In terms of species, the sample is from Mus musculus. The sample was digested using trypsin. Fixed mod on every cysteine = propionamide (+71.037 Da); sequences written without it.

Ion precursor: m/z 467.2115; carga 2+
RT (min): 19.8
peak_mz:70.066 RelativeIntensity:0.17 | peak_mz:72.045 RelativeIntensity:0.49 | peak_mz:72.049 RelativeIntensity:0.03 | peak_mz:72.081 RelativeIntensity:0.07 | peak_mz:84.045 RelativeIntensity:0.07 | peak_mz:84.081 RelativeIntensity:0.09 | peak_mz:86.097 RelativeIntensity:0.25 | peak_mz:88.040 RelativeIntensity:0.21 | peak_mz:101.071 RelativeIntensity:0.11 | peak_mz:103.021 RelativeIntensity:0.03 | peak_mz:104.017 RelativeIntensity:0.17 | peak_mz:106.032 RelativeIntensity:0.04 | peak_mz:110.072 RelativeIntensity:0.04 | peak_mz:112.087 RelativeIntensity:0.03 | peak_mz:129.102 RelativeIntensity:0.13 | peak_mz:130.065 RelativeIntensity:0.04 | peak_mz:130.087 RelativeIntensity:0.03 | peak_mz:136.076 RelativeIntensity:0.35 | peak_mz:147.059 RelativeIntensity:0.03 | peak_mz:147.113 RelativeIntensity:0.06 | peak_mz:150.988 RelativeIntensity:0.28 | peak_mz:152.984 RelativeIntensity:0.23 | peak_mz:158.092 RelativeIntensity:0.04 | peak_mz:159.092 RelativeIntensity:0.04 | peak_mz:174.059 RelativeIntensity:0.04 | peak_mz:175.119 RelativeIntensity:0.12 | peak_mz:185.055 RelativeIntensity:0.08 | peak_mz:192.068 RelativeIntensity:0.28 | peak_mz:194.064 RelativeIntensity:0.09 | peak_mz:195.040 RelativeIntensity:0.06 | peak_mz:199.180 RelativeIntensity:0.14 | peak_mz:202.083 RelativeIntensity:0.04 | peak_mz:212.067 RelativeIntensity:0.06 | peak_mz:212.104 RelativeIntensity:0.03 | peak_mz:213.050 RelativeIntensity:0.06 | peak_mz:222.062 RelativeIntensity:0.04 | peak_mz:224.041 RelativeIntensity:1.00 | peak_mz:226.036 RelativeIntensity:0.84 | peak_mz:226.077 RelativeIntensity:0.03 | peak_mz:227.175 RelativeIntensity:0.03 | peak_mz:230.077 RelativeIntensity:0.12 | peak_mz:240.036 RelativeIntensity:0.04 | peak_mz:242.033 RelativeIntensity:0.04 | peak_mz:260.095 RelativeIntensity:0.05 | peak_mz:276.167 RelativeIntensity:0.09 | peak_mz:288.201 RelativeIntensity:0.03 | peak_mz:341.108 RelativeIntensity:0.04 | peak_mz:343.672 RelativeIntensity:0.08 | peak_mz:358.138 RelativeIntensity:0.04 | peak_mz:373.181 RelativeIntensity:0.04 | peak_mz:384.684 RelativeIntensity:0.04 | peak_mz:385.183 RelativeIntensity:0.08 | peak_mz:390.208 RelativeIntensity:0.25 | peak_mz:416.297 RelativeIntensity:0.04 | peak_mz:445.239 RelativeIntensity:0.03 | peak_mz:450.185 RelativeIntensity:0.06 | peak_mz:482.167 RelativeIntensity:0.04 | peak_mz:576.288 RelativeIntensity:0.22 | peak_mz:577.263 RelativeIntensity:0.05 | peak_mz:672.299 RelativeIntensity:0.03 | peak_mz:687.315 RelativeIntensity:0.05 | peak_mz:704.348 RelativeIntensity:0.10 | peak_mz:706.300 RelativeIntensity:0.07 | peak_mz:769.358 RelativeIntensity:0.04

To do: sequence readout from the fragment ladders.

Precursor (2+) at m/z 467.2115: neutral mass 932.408 Da.

y ladder as read from the C-terminus, with water plus a proton (19.018) as the base:
y1 175.119: +156.101 = R
y2 276.167: +101.048 = T
y3 390.208: +114.041 = N
y4 576.288: +186.080 = W
y5 704.348: +128.060 = Q
Whole peptide (MH+) minus the last y ion: 229.07 = possibly D + N (order not shown)

Starting from a proton (1.007), the b series reads from the N-terminus:
b2 230.077: +229.070 = possibly D + N (order not shown)
b3 358.138: +128.061 = Q

These singly charged ions give only part of the sequence: <229.070>QWNTR.

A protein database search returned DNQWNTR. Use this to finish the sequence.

DN accounts for the 229.070 gap (calc. 229.070).
The whole peptide comes to 932.410 Da, against 932.408 measured.

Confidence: confident
Fragment annotation: 175.119 -> y1; 276.167 -> y2; 390.208 -> y3; 576.288 -> y4; 704.348 -> y5; 230.077 -> b2; 358.138 -> b3; 158.092 -> y1-NH3; 373.181 -> y3-NH3; 687.315 -> y5-NH3; 343.672 -> y5-H2O++; 212.067 -> b2-H2O; 213.050 -> b2-NH3; 341.108 -> b3-NH3; 88.040 -> a1; 202.083 -> a2; 84.045 -> Imm-Q-NH3; 101.071 -> Imm-Q; 112.087 -> Imm-R-NH3; 159.092 -> Imm-W